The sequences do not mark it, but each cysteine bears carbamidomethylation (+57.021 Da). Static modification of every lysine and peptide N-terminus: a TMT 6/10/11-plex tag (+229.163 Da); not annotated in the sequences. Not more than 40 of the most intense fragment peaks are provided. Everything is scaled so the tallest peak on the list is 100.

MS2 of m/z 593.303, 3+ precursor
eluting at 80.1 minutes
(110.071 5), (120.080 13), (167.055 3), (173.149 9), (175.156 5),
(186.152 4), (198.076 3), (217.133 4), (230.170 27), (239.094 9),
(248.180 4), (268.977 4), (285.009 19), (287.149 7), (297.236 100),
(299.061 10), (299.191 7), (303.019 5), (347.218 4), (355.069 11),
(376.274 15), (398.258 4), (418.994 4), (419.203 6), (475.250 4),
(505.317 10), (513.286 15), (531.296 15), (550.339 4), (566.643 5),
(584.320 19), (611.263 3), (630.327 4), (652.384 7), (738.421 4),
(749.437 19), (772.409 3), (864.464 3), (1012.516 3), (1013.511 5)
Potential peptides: {"S(ph)VDFRDPFEK": "99%"}
Chemical formula: C72[13C]8H123N16[15N]2O25P
Explained intensity: 35%
Source protein: E3 ubiquitin-protein ligase RBBP6 (RBBP6, Q7Z6E9)
Position in protein: 815-824
Organism: Homo sapiens
Observed mass: 1776.887 Da
Order not shown by the fragments: S1-D3, F4-R5
Ion assignments: 120.08 = Imm-F, 230.17 = cleaved tag, 376.27 = y(1)+, 398.26 = b(2)-H3PO4+, 419.20 = internal-DFR, 505.32 = y(2)+, 513.29 = b(3)-H3PO4+, 584.32 = y(7)++, 611.26 = b(3)+, 652.38 = y(3)+, 749.44 = y(4)+, 864.46 = y(5)+

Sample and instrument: This sample is of Homo sapiens origin. The sample: material: biliary tract cancer cells; strain: KKU-100; time: 15 min; extract: Fe(III)-IMAC phosphopeptide enrichment. Protease used: trypsin. The mass spectrometer was Q Exactive.